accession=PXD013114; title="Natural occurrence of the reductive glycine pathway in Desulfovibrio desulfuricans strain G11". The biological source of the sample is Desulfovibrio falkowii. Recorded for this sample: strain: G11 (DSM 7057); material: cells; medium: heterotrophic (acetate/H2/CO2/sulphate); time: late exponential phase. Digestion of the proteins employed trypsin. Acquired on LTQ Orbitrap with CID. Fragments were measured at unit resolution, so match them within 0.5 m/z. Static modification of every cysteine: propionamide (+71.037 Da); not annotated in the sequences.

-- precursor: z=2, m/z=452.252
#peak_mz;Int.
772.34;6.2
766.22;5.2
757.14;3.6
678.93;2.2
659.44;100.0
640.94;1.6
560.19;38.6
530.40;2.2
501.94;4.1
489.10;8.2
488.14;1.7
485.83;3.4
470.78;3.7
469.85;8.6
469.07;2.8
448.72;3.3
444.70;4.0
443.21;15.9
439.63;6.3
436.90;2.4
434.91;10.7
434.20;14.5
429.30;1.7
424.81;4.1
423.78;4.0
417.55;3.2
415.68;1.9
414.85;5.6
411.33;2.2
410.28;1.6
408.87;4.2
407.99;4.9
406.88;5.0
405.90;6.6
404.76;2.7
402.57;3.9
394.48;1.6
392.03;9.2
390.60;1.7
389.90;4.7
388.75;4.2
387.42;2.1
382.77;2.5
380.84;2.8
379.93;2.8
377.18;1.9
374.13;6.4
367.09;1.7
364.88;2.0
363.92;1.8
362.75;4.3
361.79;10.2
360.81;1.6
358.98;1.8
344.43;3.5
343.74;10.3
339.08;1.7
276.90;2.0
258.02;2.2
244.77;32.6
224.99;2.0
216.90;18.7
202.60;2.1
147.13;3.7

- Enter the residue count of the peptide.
  Its length is 8 residues.

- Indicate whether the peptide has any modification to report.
  No, nothing to report.

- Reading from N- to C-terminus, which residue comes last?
  K (lysine).

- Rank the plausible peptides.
  MLVADQVK, almost certain, 98%

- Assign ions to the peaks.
  y1+ (147.13) | a2+ (216.90) | b2+ or y4++ (244.77) | y3+ (374.13) | prec-H2O++ (443.21) | y4+ (489.10) | y5+ (560.19) | y6+ (659.44) | b7+ (757.14) | y7+ (772.34)

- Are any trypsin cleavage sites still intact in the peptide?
  None present.